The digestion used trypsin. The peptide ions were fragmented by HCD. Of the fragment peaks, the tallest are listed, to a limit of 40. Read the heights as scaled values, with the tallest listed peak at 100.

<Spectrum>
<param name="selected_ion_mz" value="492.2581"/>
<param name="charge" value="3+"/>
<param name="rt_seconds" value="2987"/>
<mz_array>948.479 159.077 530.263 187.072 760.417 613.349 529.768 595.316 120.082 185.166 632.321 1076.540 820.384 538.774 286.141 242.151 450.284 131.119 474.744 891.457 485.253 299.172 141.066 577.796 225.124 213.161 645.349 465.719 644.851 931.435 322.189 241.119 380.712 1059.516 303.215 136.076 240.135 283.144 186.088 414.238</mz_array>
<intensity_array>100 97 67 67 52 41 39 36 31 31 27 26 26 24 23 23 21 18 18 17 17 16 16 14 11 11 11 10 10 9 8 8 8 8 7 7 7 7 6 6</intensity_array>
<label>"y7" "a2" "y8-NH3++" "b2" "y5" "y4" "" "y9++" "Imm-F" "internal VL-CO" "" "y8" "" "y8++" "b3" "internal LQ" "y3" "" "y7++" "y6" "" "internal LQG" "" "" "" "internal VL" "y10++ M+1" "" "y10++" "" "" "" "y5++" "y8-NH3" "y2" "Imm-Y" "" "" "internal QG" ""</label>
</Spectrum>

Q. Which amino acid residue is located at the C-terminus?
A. K, lysine.

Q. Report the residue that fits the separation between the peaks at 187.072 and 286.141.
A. A residue mass of 99.068, that of valine (V), matches the observed gap of 99.069.

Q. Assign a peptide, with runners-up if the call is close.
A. {"DAVLQGMFYFRK": "almost certain"}

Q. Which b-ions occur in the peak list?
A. b2 and b3.

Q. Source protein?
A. Glutamate--cysteine ligase catalytic subunit (GCLC, P48506), residues 477 to 488.